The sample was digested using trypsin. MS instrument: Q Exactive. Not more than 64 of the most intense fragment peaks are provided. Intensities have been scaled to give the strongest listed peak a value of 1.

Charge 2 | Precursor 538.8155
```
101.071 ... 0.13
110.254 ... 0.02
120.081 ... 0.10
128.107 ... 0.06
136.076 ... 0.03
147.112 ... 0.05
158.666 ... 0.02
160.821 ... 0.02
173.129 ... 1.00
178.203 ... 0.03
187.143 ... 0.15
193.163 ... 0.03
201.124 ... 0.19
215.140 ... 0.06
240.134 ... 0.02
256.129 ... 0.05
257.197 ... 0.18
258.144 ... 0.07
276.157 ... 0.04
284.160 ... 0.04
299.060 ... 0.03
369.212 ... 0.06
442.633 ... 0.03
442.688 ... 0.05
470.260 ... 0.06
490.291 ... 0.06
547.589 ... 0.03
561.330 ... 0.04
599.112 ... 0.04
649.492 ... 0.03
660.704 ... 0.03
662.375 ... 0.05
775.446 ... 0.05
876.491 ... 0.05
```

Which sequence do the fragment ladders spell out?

Precursor m/z 538.8155 at 2+ works out to 1075.616 Da neutral mass.

y series read C-terminus first; origin at water plus a proton (19.018):
y1 147.112: +128.094 = K
y2 276.157: +129.045 = E
y4 490.291: +214.134 = a gap consistent with L/I + T
y5 561.330: +71.039 = A
y6 662.375: +101.045 = T
y7 775.446: +113.071 = L/I
y8 876.491: +101.045 = T
Between the last y ion and the whole peptide (MH+): 200.13 = a gap consistent with L/I + S, or T + V

That gives (200.13 Da)TLTA(214.134 Da)EK; these steps do not settle the rest. Read L as L or I.

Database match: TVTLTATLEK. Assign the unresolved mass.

The gap of 200.13 is TV, calculated 200.116.
The gap of 214.134 is TL, calculated 214.132.
Calculated mass 1075.612 Da; observed 1075.616 Da.

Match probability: 0.99
Assignments:
mz,ion
147.112,y1
173.129,a2
187.143,internal TL-CO
201.124,b2
215.140,internal TL
258.144,y2-H2O
276.157,y2
284.160,b3-H2O
490.291,y4
561.330,y5
662.375,y6
775.446,y7
876.491,y8